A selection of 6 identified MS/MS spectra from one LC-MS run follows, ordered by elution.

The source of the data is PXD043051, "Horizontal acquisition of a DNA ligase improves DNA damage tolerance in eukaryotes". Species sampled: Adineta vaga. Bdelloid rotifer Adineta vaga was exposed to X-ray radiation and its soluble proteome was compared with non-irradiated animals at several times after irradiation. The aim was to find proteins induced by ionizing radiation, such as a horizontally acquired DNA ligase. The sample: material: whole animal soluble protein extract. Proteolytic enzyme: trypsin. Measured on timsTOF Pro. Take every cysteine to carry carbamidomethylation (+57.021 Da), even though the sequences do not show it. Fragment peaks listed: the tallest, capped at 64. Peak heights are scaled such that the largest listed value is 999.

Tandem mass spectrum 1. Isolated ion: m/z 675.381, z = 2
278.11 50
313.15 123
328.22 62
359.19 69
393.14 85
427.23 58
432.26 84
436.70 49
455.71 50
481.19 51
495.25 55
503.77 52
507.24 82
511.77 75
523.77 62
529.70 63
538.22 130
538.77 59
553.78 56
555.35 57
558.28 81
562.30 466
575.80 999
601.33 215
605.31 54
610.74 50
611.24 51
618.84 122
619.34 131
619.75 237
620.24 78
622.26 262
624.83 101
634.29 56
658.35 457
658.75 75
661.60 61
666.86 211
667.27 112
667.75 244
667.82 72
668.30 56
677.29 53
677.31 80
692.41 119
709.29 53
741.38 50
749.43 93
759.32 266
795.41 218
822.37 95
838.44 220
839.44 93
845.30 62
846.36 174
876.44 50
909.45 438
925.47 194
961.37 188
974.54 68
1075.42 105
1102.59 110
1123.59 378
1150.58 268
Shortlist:
#1 IITINHGPQQTK | 0.99
Backbone bonds with an ion: 9 of 11
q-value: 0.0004
Observed mass: 1348.747 Da
Peak identities: 328.22 b3, 359.19 y3-NH3, 511.77 y9²⁺, 553.78 y10-NH3²⁺, 555.35 b5, 562.30 y10²⁺, 601.33 y5, 618.84 y11²⁺, 619.34 y11²⁺ M+1, 658.35 y6, 666.86 prec-NH3²⁺, 692.41 b6, 749.43 b7, 795.41 y7, 909.45 y8, 974.54 b9, 1102.59 b10, 1123.59 y10

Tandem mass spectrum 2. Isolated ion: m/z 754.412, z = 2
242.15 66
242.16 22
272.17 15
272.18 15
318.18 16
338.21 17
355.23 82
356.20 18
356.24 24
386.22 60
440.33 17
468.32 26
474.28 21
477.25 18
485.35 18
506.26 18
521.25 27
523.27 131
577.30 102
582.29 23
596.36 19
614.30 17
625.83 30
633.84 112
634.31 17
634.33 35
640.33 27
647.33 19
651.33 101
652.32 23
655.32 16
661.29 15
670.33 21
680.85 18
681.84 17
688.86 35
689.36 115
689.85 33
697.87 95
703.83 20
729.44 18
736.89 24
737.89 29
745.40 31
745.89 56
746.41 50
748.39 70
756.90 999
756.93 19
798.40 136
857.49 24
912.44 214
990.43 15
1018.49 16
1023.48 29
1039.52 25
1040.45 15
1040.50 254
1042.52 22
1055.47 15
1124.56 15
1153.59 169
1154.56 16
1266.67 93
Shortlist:
#1 IQILQNFQHNPR | 0.99
Backbone bonds with an ion: 10 of 11
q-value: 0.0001
Observed mass: 1506.809 Da
Peak identities: 242.15 b2, 272.18 y2, 338.21 b3-NH3, 355.23 b3, 386.22 y3, 468.32 b4, 523.27 y4, 577.30 y9²⁺, 633.84 y10²⁺, 634.31 y5-NH3, 651.33 y5, 689.36 y11-NH3²⁺, 697.87 y11²⁺, 745.40 prec-H2O²⁺, 745.89 prec-NH3²⁺, 798.40 y6, 857.49 b7, 912.44 y7, 1023.48 y8-NH3, 1040.50 y8, 1153.59 y9, 1266.67 y10

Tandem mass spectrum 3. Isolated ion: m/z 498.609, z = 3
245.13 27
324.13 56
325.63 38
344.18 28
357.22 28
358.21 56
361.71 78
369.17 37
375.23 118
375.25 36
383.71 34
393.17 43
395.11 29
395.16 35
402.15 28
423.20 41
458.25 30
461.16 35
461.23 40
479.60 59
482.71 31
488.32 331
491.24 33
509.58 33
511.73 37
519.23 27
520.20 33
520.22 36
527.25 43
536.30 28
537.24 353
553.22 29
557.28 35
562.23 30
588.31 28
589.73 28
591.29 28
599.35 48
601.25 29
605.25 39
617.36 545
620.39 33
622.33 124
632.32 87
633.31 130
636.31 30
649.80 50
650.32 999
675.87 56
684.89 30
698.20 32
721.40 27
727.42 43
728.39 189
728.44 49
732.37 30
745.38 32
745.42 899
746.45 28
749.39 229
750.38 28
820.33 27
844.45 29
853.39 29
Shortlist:
#1 EGHVNIVQELLSR | 0.99
Backbone bonds with an ion: 8 of 12
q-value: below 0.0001
Observed mass: 1492.805 Da
Peak identities: 245.13 y2-NH3, 324.13 b3, 357.22 y3-H2O, 358.21 y3-NH3, 375.23 y3, 423.20 b4, 488.32 y4, 519.23 b5-H2O, 520.22 b5-NH3, 536.30 y9²⁺, 537.24 b5, 599.35 y5-H2O, 617.36 y5, 622.33 a6, 632.32 b6-H2O, 633.31 b6-NH3, 650.32 b6, 721.40 a7, 727.42 y6-H2O, 728.39 y6-NH3, 732.37 b7-NH3, 745.42 y6, 749.39 b7

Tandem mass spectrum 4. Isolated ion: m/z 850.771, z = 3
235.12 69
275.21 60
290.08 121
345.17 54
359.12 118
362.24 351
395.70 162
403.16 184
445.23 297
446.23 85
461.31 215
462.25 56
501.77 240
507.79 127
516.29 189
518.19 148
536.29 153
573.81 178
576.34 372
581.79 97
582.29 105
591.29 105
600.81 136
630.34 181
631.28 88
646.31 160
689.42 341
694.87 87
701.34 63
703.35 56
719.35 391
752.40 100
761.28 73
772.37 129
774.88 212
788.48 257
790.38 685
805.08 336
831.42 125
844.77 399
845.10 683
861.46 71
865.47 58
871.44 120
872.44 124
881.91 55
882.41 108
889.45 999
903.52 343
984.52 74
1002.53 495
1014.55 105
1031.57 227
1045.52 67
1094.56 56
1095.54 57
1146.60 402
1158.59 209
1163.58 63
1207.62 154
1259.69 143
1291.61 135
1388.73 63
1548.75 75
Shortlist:
#1 HPQVEQAVLCEIDQDVIDVSKK | 0.99
Backbone bonds with an ion: 20 of 21
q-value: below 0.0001
Observed mass: 2549.291 Da
Peak identities: 235.12 b2, 275.21 y2, 290.08 int. CE, 345.17 b3-H2O, 359.12 int. DQD, 362.24 y3, 395.70 b7²⁺, 403.16 int. LCE, 445.23 b8²⁺, 461.31 y4, 462.25 b4, 501.77 b9²⁺, 516.29 y9²⁺, 518.19 int. CEID, 573.81 y10²⁺, 576.34 y5, 581.79 b10²⁺, 591.29 b5, 630.34 y11²⁺, 646.31 b11²⁺, 689.42 y6, 694.87 y12²⁺, 701.34 b6-H2O, 719.35 b6, 772.37 b7-H2O, 774.88 y13²⁺, 788.48 y7, 790.38 b7, 805.08 y21³⁺, 831.42 y14²⁺, 844.77 prec-H2O³⁺, 845.10 prec-NH3³⁺, 861.46 a8, 871.44 b8-H2O, 872.44 b8-H2O M+1, 881.91 b15²⁺, 882.41 b15²⁺ M+1, 889.45 b8, 903.52 y8, 984.52 b9-H2O, 1002.53 b9, 1014.55 y9-NH3, 1031.57 y9, 1094.56 y19²⁺, 1146.60 y10, 1158.59 y20²⁺, 1259.69 y11, 1291.61 b11, 1388.73 y12, 1548.75 y13

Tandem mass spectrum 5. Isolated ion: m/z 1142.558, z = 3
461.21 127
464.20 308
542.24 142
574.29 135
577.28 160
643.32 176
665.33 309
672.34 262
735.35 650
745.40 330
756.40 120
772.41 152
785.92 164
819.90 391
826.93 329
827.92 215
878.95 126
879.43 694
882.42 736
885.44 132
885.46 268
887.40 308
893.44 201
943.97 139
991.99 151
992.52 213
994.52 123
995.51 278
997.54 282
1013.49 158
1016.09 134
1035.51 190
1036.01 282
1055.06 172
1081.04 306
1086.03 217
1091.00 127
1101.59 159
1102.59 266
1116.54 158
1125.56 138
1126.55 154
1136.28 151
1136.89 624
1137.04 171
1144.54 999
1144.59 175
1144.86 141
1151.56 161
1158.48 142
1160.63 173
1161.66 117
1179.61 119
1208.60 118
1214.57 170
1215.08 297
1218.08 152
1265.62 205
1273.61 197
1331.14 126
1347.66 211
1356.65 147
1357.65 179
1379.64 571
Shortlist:
#1 TSAGIRPIDFLGNFYMTNATEMIFGTIDSDK | 0.90
Backbone bonds with an ion: 10 of 30
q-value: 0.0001
Observed mass: 3424.652 Da
Peak identities: 464.20 y4, 577.28 y5, 735.35 y7, 745.40 b14²⁺, 826.93 b15²⁺, 882.42 y8, 887.40 y16²⁺, 995.51 y9, 1035.51 b19²⁺, 1036.01 b19²⁺ M+1, 1086.03 b20²⁺, 1091.00 y19-NH3²⁺, 1126.55 y10, 1136.89 prec-NH3³⁺, 1356.65 y12, 1357.65 y12 M+1
Another precursor seems to contribute: YHVSGVIQLPYAEISEPFESWIDVQAGFSR [z=3] - 643.32 b6, 665.33 y6, 756.40 b7, 879.43 y8, 992.52 y9, 1265.62 y11

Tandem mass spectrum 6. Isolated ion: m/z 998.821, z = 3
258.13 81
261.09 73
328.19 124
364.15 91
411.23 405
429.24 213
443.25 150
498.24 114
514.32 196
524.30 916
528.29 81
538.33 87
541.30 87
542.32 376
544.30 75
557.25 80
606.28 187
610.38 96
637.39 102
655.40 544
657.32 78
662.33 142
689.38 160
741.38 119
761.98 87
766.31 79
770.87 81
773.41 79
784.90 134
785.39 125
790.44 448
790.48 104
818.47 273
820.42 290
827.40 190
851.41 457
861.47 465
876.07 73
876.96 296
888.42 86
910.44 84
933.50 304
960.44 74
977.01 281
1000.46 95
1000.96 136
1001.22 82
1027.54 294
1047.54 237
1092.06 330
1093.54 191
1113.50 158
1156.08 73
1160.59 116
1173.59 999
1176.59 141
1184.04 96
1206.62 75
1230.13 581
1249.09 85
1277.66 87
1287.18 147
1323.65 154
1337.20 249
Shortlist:
#1 AYEELCTFVSSLGTIFEWATNDLSLK | 0.90
Backbone bonds with an ion: 10 of 25
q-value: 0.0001
Observed mass: 2993.441 Da
Peak identities: 364.15 b3, 606.28 b5, 662.33 y11²⁺, 689.38 y6, 766.31 b6, 773.41 y7-NH3, 790.44 y7, 861.47 y8, 1047.54 y9, 1113.50 b9, 1176.59 y10, 1323.65 y11